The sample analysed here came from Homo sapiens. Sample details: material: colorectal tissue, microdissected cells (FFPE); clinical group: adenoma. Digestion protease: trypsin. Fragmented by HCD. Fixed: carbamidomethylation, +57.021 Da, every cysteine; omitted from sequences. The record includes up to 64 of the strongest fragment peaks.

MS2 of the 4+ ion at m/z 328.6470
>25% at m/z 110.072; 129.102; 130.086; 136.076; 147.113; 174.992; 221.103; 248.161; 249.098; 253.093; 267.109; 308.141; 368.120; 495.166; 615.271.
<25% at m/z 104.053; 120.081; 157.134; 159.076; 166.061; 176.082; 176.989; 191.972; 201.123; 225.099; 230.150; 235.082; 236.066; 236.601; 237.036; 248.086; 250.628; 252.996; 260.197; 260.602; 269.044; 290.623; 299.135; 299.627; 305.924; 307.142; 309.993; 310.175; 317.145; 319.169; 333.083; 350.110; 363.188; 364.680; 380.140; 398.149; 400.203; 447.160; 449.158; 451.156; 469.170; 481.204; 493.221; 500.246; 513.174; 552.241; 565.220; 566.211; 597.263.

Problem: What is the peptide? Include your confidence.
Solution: {"EHMDAIN(deam)HDTK": 0.99}

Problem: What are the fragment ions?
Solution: immonium M = 104.053, immonium H = 110.072, y1-H2O+ = 129.102, y1-NH3+ = 130.086, y1+ = 147.113, int N(deam)H-CO = 225.099, y2-H2O+ = 230.150, b4-H2O++ = 248.086, y2+ = 248.161, b2-H2O+ = 249.098, y4++ = 250.628, int N(deam)H = 253.093, b2+ = 267.109, y5-H2O++ = 299.135, y5-NH3++ = 299.627, y5++ = 308.141, y3+ = 363.188, y6++ = 364.680, int N(deam)HD = 368.120, b3-H2O+ = 380.140, b3+ = 398.149, y7++ = 400.203, int N(deam)HDT = 469.170, int IN(deam)HD = 481.204, b4-H2O+ = 495.166, y4+ = 500.246, b4+ = 513.174, y5-H2O+ = 597.263, y5+ = 615.271